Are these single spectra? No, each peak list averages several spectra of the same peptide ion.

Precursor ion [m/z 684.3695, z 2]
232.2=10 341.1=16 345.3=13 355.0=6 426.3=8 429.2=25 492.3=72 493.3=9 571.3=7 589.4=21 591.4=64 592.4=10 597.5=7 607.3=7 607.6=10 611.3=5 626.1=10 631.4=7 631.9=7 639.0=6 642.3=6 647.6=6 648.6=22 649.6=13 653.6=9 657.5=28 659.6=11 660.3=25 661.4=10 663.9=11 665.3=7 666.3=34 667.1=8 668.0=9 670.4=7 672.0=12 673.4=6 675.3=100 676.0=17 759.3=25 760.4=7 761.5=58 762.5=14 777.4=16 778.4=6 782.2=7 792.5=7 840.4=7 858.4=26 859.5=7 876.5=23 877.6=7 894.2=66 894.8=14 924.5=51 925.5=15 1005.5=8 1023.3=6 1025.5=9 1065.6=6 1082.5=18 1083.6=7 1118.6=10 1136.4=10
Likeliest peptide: VGEGTYAVVFLGR
Est. probability: 99%
Modifications: none | Formula: C63H98N16O18 | Cleavages seen: 8 of 12 | Species: Schizosaccharomyces pombe | Residues whose order the peaks leave open: V1-E3, A7-V8, G12-R13
Ions assigned: 232.2 = y2, 345.3 = y3, 426.3 = b5-H2O, 492.3 = y4, 493.3 = y4+i, 591.4 = y5, 592.4 = y5+i, 607.3 = b6, 660.3 = b7-H2O, 661.4 = b7-H2O+i, 673.4 = y6-NH3, 675.3 = parent-H2O^2, 759.3 = b8-H2O, 761.5 = y7, 762.5 = y7+i, 777.4 = b8, 778.4 = b8+i, 858.4 = b9-H2O, 859.5 = b9-H2O+i, 876.5 = b9, 877.6 = b9+i, 924.5 = y8, 925.5 = y8+i, 1005.5 = b10-H2O, 1025.5 = y9, 1065.6 = y10-NH3, 1082.5 = y10, 1083.6 = y10+i, 1118.6 = b11-H2O

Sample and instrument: Organism(s): Schizosaccharomyces pombe. Fragment ions were generated by CID. The fragment scans are low resolution (about ±0.5 m/z).